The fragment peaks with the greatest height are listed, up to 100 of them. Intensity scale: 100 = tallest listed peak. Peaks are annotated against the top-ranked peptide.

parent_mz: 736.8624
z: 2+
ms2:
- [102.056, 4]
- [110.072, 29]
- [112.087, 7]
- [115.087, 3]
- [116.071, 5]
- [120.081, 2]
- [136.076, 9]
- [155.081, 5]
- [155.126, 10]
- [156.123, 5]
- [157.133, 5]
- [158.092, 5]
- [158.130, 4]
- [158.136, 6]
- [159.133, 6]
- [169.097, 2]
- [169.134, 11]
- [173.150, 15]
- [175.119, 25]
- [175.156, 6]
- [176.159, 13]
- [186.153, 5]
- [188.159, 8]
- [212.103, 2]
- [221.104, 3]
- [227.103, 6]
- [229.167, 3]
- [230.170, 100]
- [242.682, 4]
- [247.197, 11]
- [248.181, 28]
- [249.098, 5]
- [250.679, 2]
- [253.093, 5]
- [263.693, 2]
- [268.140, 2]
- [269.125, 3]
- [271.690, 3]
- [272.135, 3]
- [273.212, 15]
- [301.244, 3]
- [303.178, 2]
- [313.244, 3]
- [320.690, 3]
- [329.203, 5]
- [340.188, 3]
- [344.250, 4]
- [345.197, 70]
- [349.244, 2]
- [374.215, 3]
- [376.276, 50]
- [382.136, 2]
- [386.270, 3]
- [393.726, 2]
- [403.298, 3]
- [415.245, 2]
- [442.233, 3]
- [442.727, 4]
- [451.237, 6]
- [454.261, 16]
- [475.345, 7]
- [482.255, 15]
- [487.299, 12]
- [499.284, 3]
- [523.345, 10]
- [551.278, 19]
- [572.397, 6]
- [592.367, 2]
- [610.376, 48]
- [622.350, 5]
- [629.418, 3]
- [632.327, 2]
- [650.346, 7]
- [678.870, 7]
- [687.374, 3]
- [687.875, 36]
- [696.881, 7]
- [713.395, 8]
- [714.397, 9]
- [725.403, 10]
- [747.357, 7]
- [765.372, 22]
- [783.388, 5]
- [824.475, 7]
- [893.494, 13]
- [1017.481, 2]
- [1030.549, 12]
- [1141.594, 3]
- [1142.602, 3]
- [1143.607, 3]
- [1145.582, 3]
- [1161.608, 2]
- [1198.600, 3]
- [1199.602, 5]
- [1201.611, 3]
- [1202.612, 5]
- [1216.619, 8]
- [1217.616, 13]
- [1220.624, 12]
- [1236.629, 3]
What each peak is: 110.072 immonium H, 120.081 immonium F, 230.170 tag ion, 345.197 b1, 376.276 y1, 454.261 a2, 482.255 b2, 523.345 y2, 551.278 b3-H3PO4, 592.367 y3-H2O, 610.376 y3, 650.346 b4-H3PO4, 687.875 prec-H3PO4^2+, 725.403 y4, 765.372 b5-H3PO4, 824.475 y5, 893.494 y6-H3PO4, 1030.549 y7-H3PO4
ID: [TMT6plex]-DHS[Phospho]VDSFK[TMT6plex]
Assignment confidence: 0.99
Monoisotopic mass: 1471.7114 Da
Mass error: -0.8 ppm
Bond coverage: 7 of 7
From protein: WASH complex subunit 2A (WASHC2A, Q641Q2)
Protein positions: 907-914
Taxon: Homo sapiens
Neutral mass: 1471.710 Da
Residues whose order the peaks leave open: none

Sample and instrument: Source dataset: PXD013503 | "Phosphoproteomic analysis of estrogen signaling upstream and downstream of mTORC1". Sample species: Homo sapiens. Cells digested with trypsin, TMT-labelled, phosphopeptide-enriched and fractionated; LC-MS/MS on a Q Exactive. Sample conditions: strain: MCF-7; material: cells; mixed conditions: estrogen; estrogen plus rapamycin. Analysis was carried out on Q Exactive.